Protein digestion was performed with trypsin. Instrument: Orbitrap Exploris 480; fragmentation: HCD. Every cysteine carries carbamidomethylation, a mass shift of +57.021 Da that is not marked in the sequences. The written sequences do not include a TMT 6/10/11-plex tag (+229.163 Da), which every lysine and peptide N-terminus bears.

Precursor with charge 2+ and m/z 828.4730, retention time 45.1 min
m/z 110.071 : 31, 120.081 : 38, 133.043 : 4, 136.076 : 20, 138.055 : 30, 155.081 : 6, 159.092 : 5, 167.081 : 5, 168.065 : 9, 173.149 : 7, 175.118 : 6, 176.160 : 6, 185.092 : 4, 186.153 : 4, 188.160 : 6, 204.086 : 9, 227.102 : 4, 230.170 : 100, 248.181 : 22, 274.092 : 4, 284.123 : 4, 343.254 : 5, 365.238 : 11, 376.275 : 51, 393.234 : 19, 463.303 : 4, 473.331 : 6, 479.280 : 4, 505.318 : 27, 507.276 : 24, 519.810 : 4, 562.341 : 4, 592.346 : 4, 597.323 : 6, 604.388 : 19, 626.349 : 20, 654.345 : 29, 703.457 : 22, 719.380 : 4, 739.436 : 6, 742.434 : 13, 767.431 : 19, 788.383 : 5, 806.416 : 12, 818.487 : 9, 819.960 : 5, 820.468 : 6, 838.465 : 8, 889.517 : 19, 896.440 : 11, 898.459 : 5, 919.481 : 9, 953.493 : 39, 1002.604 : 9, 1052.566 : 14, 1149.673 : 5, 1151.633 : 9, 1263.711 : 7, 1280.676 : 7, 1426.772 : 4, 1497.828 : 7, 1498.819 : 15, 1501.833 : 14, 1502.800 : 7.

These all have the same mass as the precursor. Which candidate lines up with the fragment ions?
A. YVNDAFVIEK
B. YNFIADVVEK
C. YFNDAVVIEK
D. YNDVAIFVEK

B, that is, YNFIADVVEK.

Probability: 0.99
Annotated peaks:
120.081  imm(F)
136.076  imm(Y)
230.170  tag ion
365.238  a1
376.275  y1
393.234  b1
479.280  a2
505.318  y2
507.276  b2
604.388  y3
626.349  a3
654.345  b3
703.457  y4
739.436  a4
767.431  b4
818.487  y5
819.960  prec-NH3++
820.468  prec-NH3++ isotope
838.465  b5
889.517  y6
953.493  b6
1002.604  y7
1052.566  b7
1149.673  y8
1151.633  b8
1263.711  y9
1280.676  b9